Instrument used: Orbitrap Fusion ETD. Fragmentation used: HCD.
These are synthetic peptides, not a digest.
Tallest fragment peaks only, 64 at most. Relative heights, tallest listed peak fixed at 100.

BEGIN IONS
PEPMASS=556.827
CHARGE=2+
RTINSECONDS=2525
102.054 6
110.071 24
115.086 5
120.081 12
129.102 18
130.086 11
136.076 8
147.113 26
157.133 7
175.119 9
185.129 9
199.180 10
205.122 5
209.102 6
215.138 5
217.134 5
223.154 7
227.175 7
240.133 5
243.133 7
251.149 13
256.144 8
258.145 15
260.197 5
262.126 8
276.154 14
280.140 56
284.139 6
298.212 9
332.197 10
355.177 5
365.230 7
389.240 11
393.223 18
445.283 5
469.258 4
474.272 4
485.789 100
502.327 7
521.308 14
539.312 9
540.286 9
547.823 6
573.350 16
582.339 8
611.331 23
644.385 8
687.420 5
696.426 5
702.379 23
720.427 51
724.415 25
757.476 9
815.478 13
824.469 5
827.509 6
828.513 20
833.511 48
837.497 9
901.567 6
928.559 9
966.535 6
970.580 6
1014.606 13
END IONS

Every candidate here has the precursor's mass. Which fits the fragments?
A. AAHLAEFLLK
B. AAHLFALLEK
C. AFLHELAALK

Answer: B, AAHLFALLEK.

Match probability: 0.99
Annotation: 102.054 [Imm-E] | 110.071 [Imm-H] | 115.086 [a2] | 120.081 [Imm-F] | 129.102 [y1-H2O] | 130.086 [y1-NH3] | 147.113 [y1] | 157.133 [int. AL-CO] | 185.129 [int. AL] | 199.180 [int. LL-CO] | 209.102 [int. AH] | 215.138 [int. LE-CO] | 223.154 [int. HL-CO] | 227.175 [int. LL] | 243.133 [int. LE] | 251.149 [int. HL] | 258.145 [y2-H2O] | 262.126 [b3-H2O] | 276.154 [y2] | 280.140 [b3] | 298.212 [int. ALL] | 332.197 [int. LFA] | 365.230 [a4] | 389.240 [y3] | 393.223 [b4] | 445.283 [int. LFAL] | 469.258 [int. AHLF] | 485.789 [y8 2+] | 502.327 [y4] | 521.308 [y9 2+] | 540.286 [b5] | 547.823 [precursor-H2O 2+] | 611.331 [b6] | 696.426 [a7] | 720.427 [y6] | 724.415 [b7] | 833.511 [y7] | 837.497 [b8] | 966.535 [b9] | 970.580 [y8]